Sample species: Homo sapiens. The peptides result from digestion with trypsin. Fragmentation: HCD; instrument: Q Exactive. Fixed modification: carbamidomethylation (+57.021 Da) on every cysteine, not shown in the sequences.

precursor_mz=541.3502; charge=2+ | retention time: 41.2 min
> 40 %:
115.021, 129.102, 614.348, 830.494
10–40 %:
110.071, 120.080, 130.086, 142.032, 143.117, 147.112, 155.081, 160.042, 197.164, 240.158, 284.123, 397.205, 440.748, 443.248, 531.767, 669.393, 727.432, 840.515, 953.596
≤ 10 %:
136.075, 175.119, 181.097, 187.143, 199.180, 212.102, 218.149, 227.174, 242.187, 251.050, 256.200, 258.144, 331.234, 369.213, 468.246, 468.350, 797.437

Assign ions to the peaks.
129.102 y1-H2O; 130.086 y1-NH3; 147.112 y1; 242.187 b2; 258.144 y2-NH3; 468.246 PEIQ internal; 468.350 b4; 614.348 y5; 727.432 y6; 840.515 y7; 953.596 y8

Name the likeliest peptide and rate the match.
KIIIPEIQK
Certainty: strong
Also possible: KILLLEAGPK, very weak
Different peptides fit this precursor.

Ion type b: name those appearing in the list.
b2 and b4.